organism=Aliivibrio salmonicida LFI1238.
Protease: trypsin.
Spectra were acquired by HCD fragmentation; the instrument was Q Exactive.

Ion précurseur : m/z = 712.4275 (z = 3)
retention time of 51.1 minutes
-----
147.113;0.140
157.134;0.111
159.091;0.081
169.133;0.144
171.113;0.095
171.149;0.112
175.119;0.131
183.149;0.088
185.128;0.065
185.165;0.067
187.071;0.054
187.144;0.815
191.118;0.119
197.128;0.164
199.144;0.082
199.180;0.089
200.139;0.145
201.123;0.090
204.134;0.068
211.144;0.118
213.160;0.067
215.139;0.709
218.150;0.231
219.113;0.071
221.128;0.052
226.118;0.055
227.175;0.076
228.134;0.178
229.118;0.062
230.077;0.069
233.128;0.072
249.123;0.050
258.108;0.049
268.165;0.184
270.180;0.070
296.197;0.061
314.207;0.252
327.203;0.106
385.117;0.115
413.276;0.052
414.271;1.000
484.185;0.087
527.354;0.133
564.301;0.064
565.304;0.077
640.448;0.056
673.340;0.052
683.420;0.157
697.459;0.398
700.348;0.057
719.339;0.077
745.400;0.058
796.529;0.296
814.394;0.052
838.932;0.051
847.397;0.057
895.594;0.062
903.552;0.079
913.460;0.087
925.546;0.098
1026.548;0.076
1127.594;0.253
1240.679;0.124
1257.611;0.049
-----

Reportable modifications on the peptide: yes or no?
The answer is no.

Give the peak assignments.
147.113 is y1, 171.113 is int. GI, 171.149 is int. VV-CO, 183.149 is int. IP-CO, 185.165 is int. LV-CO, 187.144 is a2, 197.128 is b2-H2O, 199.144 is int. VV, 199.180 is int. II-CO, 200.139 is y2-H2O, 201.123 is y2-NH3, 211.144 is int. IP, 213.160 is int. LV, 215.139 is b2, 218.150 is y2, 227.175 is int. II, 228.134 is int. VQ, 229.118 is int. DL, 268.165 is int. PVA, 270.180 is int. VGI, 296.197 is b3-H2O, 314.207 is b3, 327.203 is int. VVQ, 413.276 is b4, 414.271 is y4, 527.354 is y5, 564.301 is b10++, 697.459 is y7, 796.529 is y8, 895.594 is y9, 1127.594 is b10, 1240.679 is b11

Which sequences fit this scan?
TLVVQVDEKDLVVGIIPVAK
Posterior probability: 99%

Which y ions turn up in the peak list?
y1, y2, y4, y5, y7, y8 and y9.

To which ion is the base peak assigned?
Assignment for m/z 414.271: y4, i.e. the last 4 residues (PVAK), charge 1+.

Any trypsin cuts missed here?
1 altogether: after K9.

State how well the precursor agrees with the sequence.
By calculation the m/z is 712.4277, which means an error of -0.3 ppm.